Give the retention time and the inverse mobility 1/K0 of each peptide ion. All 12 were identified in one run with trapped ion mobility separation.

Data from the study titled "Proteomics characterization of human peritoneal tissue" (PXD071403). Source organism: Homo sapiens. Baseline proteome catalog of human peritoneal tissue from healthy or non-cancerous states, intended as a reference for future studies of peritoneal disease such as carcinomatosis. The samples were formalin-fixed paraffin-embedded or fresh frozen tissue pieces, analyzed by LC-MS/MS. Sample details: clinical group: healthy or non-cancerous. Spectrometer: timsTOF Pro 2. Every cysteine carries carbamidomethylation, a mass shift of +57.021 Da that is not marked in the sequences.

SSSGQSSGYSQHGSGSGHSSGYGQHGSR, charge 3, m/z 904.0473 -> 1/K0 0.993, RT 12.8 min
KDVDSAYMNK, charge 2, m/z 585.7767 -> 1/K0 0.906, RT 20.3 min
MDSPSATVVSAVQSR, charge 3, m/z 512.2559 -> 1/K0 0.859, RT 54.5 min
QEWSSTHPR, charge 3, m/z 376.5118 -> 1/K0 0.711, RT 17.7 min
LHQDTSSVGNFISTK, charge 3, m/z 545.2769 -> 1/K0 0.805, RT 43.6 min
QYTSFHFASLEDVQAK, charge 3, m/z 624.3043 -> 1/K0 0.855, RT 66.9 min
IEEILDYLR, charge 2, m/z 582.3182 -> 1/K0 0.911, RT 79.5 min
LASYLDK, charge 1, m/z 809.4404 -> 1/K0 1.071, RT 30.8 min
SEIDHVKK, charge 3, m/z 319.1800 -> 1/K0 0.670, RT 8.0 min
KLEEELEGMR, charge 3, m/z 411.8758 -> 1/K0 0.743, RT 41.3 min
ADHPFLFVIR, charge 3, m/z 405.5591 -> 1/K0 0.741, RT 71.8 min
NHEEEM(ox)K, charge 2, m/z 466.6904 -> 1/K0 0.779, RT 1.4 min